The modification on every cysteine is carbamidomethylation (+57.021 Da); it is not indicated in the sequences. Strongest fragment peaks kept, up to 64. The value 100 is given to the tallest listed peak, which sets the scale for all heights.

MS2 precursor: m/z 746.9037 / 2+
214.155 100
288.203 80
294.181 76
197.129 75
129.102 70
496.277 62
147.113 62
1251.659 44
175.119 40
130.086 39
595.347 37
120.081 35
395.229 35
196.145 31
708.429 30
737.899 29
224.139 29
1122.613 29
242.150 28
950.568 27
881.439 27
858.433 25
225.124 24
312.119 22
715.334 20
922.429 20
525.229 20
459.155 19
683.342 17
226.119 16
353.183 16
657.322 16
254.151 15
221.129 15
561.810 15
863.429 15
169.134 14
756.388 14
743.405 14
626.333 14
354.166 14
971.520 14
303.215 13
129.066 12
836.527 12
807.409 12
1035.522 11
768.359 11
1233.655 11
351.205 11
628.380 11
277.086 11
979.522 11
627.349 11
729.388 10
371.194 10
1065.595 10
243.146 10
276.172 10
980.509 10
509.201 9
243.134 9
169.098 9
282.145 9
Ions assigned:
- y1 +K, 147.113
- y2 +F, 294.181
- y3 +T, 395.229
- y4 +T, 496.277
- y5 +V, 595.347
- y6 +L, 708.429
- y7 +K, 836.527
- y8 +N, 950.568
- y9 +D, 1065.595
- y10 +G, 1122.613
- y10++, 561.810
- y11 +E, 1251.659
- y11++, 626.333
- b2 +QL, 242.150
- b3 +E, 371.194
- y1-H2O, 129.102
- y1-NH3, 130.086
- y2-H2O, 276.172
- y11-H2O, 1233.655
- b2-H2O, 224.139
- b2-NH3, 225.124
- b3-H2O, 353.183
- b3-NH3, 354.166
- b5-H2O, 525.229
- b7-NH3, 768.359
- b8-NH3, 881.439
- b9-H2O, 979.522
- b9-NH3, 980.509
- a2, 214.155
- precursor-H2O++, 737.899
- int. LE, 243.134
- int. NK, 243.146
- imm. F, 120.081
Leading candidate: QLEGDNKLVTTFK (99%)
PTMs: none
Molecular formula: C66H109N17O22
Calculated mass: 1491.7933 Da
Cleavages seen: 11 of 12
Source protein: Fatty acid-binding protein, liver (FABP1, P07148)
Residues: 84-96
Taxon: Homo sapiens
Measured neutral mass: 1491.793 Da
Residues the ladder does not order: Q1-L2

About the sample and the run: Species: Homo sapiens. Conditions of this sample: clinical group: histologically normal; time: fetal; material: liver; extract: basic reversed-phase peptide fractionation; method: basic reversed-phase fractionation, LTQ Orbitrap Elite; fraction: 01. Acquired with HCD fragmentation.